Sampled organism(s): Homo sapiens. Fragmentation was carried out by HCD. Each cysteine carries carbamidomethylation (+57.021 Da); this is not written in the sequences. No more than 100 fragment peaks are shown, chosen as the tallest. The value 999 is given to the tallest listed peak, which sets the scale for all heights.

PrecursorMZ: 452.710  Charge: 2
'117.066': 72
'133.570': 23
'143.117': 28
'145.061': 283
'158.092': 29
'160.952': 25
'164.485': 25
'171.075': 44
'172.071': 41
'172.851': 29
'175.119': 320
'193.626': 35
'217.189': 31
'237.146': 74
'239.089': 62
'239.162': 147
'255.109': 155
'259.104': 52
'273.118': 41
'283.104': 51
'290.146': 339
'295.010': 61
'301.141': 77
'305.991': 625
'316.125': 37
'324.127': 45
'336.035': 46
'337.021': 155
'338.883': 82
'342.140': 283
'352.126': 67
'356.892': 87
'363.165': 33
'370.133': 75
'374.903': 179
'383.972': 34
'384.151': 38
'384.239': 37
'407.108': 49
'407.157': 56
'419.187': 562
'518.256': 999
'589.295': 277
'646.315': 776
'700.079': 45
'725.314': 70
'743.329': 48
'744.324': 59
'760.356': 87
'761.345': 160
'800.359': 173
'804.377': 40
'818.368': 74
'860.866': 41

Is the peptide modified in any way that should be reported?
Nope.

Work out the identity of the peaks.
175.119 y1 +R
290.146 y2 +D
419.187 y3 +E
518.256 y4 +V
589.295 y5 +A
646.315 y6 +G
760.356 y7 +N
145.061 b2 +SG
259.104 b3 +N
316.125 b4 +G
158.092 y1-NH3
273.118 y2-NH3
743.329 y7-NH3
800.359 y8-NH3
370.133 b5-NH3
117.066 a2
172.071 internal GN

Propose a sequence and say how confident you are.
SGNGAVEDR (99%)

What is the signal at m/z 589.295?
The ion at m/z 589.295 is y5, corresponding to the last 5 residues (AVEDR), charge 1+.

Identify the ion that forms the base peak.
Assignment for m/z 518.256: y4, i.e. the last 4 residues (VEDR), charge 1+.